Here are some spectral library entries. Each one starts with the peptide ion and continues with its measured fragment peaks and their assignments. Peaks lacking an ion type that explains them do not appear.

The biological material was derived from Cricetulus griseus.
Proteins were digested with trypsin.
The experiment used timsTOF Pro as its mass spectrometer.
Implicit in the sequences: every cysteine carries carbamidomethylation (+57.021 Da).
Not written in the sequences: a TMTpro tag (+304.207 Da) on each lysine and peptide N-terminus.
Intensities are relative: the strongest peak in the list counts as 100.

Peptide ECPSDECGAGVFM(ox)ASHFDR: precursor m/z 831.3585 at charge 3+
110.073:87 immonium H; 120.082:100 immonium F; 158.093:11 y1-17; 175.120:79 y1
434.256:10 b1; 589.196:15 int. PSDEC; 594.285:99 b2; 661.312:18 y5
732.338:55 y6; 778.361:21 b4; 879.393:11 y7; 893.401:65 b5
1022.450:65 b6; 1118.541:80 y10-64; 1182.544:26 y10; 1898.802:15 y17
2492.063:21 precursor
Confidence in the match: 99%

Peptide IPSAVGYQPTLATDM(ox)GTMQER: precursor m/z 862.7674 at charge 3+
104.053:3 immonium M; 136.077:100 immonium Y; 175.120:23 y1; 193.098:9 int. GY-28
221.090:2 int. GY; 390.301:4 a1; 418.298:19 b1; 432.220:4 y3
546.227:2 y4-17; 563.262:3 y4; 602.379:11 b3; 673.418:35 b4
721.324:4 y6; 725.330:2 y13-17^2; 744.489:3 a5; 772.491:28 b5
811.487:2 b6-18; 829.510:49 b6; 868.360:2 y7; 919.391:9 y8-64
983.400:2 y8; 1020.435:3 y9-64; 1084.449:4 y9; 1091.475:8 y10-64
1120.642:8 b8; 1155.469:22 y10; 1204.564:3 y11-64; 1217.706:2 b9
1268.557:3 y11; 1369.586:4 y12; 1402.654:12 y13-64; 1466.658:24 y13
Confidence in the match: 99%